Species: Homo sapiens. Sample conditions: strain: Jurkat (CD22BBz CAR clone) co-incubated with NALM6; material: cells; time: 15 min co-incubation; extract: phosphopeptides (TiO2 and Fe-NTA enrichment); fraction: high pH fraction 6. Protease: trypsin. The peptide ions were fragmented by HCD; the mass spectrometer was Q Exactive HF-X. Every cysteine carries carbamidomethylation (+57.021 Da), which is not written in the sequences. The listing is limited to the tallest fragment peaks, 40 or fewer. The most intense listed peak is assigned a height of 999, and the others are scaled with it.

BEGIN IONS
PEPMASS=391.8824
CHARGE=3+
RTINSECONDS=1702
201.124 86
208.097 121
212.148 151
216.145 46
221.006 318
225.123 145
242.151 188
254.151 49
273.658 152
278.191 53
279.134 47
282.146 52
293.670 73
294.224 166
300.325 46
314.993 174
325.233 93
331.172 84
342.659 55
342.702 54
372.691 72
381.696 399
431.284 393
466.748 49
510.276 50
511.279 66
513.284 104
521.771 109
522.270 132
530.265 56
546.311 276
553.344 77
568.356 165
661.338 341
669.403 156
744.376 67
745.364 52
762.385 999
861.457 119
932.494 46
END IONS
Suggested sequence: LQAVTDDHIR[+6.0201]
How sure: confident, 99%
Error: +0.7 ppm | Backbone bonds with an ion: 7 of 9 | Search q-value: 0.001 | Source protein: Flavin reductase (NADPH) (BLVRB, P30043) | Protein positions: 125-134 | Stretches of unproven order: L1-Q2, I9-R10
Fragment ions: y(2) at 294.224, y(3) at 431.284, y(3) 2+ at 216.145, y(4) at 546.311, y(4) 2+ at 273.658, y(5) at 661.338, y(5) 2+ at 331.172, y(6) at 762.385, y(6) 2+ at 381.696, y(7) at 861.457, y(8) at 932.494, y(8) 2+ at 466.748, b(2) at 242.151, y(6)-H2O at 744.376, y(6)-NH3 at 745.364, y(6)-H2O 2+ at 372.691, y(9)-H2O 2+ at 521.771, y(9)-NH3 2+ at 522.270, b(2)-NH3 at 225.123, VT internal at 201.124